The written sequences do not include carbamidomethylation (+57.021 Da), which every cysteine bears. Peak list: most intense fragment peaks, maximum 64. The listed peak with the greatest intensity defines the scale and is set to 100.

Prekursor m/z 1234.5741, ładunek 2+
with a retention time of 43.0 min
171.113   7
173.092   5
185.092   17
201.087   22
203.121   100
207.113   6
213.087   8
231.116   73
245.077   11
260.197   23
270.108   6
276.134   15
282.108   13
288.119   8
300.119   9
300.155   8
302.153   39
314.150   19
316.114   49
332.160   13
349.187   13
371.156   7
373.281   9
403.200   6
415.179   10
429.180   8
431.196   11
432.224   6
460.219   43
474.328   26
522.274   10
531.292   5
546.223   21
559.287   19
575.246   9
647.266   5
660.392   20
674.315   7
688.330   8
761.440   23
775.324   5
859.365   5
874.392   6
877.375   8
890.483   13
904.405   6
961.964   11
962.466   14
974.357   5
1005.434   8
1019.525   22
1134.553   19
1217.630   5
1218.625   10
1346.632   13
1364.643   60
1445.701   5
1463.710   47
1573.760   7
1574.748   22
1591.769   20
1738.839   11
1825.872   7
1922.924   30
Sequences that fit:
  MVAEDPSFQVETDEETGETILK (prob. 99%)
PTMs: none | Precursor mass error: +1.0 ppm | Intensity explained: 90% | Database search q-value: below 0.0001 | Source protein: Elongation factor G (fusA, B6ENH1) | Location: 427-448 | Protein's organism: Aliivibrio salmonicida | Order not fixed by the main ion series: M1-V2, E11-T12, G17-E18, L21-K22
Identified fragments: 260.197 is y2; 373.281 is y3; 474.328 is y4; 660.392 is y6; 761.440 is y7; 890.483 is y8; 1019.525 is y9; 1134.553 is y10; 1364.643 is y12; 1463.710 is y13; 1591.769 is y14; 1738.839 is y15; 1825.872 is y16; 1922.924 is y17; 961.964 is y17²⁺; 231.116 is b2; 302.153 is b3; 431.196 is b4; 546.223 is b5; 877.375 is b8; 1005.434 is b9; 1346.632 is y12-H2O; 674.315 is y12-NH3²⁺; 1445.701 is y13-H2O; 1573.760 is y14-H2O; 1574.748 is y14-NH3; 859.365 is b8-H2O; 203.121 is a2; 403.200 is a4; 171.113 is internal-VA; 173.092 is internal-AE-CO; 185.092 is internal-PS; 201.087 is internal-AE; 213.087 is internal-DP; 245.077 is internal-ED; 270.108 is internal-ETG-H2O; 276.134 is internal-FQ; 282.108 is internal-DPS-H2O; 288.119 is internal-ETG; 300.119 is internal-DPS; 300.155 is internal-VAE; 314.150 is internal-PSF-H2O; 316.114 is internal-AED; 332.160 is internal-PSF; 415.179 is internal-VAED; 460.219 is internal-PSFQ; 559.287 is internal-PSFQV; 688.330 is internal-PSFQVE; 962.466 is y17²⁺+i

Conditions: The sample under study is from Aliivibrio salmonicida LFI1238. The sample: strain: LFI1238; medium: minimal medium with 1% beta-chitin as sole carbon source; time: mid-exponential phase. enzyme=trypsin. Instrument: Q Exactive, HCD.